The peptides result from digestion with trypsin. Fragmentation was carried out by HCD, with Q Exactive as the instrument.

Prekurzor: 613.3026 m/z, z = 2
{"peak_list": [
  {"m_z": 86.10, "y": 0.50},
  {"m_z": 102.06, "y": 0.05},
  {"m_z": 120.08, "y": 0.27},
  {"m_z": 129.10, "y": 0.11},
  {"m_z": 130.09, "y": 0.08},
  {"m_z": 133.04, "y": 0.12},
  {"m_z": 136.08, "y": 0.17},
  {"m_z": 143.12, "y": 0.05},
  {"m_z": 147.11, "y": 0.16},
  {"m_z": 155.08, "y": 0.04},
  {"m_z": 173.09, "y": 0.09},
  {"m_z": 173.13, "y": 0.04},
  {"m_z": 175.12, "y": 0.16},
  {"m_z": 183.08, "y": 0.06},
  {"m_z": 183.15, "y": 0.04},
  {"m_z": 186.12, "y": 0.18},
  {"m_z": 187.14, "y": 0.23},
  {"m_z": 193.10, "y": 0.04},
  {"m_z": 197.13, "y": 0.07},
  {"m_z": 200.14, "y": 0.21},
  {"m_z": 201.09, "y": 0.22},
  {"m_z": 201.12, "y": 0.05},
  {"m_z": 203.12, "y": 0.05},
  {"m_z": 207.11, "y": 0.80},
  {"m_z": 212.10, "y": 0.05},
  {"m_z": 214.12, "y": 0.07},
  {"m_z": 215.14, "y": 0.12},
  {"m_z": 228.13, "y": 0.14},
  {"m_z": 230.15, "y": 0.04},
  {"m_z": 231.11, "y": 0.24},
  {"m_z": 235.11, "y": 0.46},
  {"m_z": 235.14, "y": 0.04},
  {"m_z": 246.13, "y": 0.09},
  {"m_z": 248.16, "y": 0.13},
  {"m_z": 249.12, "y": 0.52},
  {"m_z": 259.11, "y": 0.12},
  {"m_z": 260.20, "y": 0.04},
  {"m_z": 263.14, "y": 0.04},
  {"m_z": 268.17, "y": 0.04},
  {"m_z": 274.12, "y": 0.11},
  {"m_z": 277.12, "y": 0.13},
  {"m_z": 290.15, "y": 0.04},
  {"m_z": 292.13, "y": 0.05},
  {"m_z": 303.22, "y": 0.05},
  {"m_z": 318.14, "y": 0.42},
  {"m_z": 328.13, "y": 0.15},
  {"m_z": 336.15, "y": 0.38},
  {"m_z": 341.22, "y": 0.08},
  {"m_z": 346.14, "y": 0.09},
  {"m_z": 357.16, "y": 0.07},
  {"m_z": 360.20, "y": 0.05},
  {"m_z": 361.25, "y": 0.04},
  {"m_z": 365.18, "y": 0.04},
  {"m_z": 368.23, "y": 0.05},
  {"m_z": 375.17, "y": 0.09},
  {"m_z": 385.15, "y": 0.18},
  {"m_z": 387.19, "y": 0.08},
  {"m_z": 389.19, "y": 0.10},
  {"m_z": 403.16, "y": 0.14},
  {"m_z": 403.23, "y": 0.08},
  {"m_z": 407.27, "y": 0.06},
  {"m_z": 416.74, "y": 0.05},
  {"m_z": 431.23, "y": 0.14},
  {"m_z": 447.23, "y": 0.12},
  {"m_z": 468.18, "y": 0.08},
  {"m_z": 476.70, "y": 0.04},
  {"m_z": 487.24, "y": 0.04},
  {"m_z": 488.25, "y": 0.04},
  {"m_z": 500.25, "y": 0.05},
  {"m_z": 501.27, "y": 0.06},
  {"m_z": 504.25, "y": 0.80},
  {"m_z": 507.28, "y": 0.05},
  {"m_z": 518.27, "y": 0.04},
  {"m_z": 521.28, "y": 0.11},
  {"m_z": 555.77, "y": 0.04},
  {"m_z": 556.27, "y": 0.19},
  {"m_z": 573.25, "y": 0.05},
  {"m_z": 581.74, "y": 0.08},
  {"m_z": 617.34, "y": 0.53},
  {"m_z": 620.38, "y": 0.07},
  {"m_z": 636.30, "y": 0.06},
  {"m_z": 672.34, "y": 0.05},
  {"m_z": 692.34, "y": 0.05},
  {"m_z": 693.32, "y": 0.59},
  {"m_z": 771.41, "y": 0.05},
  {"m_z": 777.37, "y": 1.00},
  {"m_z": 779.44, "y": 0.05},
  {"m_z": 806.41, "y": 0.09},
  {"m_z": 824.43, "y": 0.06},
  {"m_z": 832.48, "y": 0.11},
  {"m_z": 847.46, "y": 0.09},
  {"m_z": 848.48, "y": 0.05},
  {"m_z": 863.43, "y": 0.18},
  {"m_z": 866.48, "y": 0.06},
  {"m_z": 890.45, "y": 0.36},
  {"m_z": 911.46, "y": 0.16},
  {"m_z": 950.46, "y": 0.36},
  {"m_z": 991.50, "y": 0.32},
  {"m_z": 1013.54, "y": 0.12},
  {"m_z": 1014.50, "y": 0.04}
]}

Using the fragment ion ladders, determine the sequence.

In neutral form, the 2+ precursor at m/z 613.3026 has a mass of 1224.591 Da.

y-ion ladder, read starting at the C-terminus, from H2O plus a proton (19.018):
y1 175.12: +156.10 = R
y3 360.20: +185.08 = a gap, perhaps A + N, or G + Q
y4 447.23: +87.03 = S
y5 504.25: +57.02 = G
y6 617.34: +113.09 = L/I
y7 777.37: +160.03 = C(+57.02)
y8 890.45: +113.08 = L/I
y9 991.50: +101.05 = T
Intact peptide (MH+) less the final y ion: 234.10 = a gap, perhaps A + Y, or F + S, or H + P

The b series is read from the N-terminus and starts from a proton (1.007):
b2 235.11: +234.10 = a gap, perhaps A + Y, or F + S, or H + P
b3 336.15: +101.04 = T

Result: [gap 234.10]TLC(cam)LGS[gap 185.08]R, incomplete where a mass is shown. Leu and Ile weigh the same, so both are written L.

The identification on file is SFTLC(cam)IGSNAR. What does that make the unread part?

SF accounts for the 234.10 gap (calc. 234.100).
NA accounts for the 185.08 gap (calc. 185.080).
Total: 1224.592 Da calculated, 1224.591 Da from the precursor.

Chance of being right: 0.99
Assignments: immonium L/I (86.10) | immonium F (120.08) | immonium C(cam) (133.04) | y1 (175.12) | int. TL-CO (187.14) | int. TL-H2O (197.13) | a2 (207.11) | int. TL (215.14) | int. FT-H2O (231.11) | b2 (235.11) | int. LC(cam)-CO (246.13) | int. FT (249.12) | int. LC(cam) (274.12) | b3-H2O (318.14) | b3 (336.15) | int. TLC(cam)-H2O (357.16) | y3 (360.20) | int. TLC(cam) (375.17) | y7 2+ (389.19) | b4-H2O (431.23) | y4 (447.23) | y9-H2O 2+ (487.24) | int. TLC(cam)I (488.25) | y5 (504.25) | y6 (617.34) | y7 (777.37) | y8 (890.45) | y9 (991.50)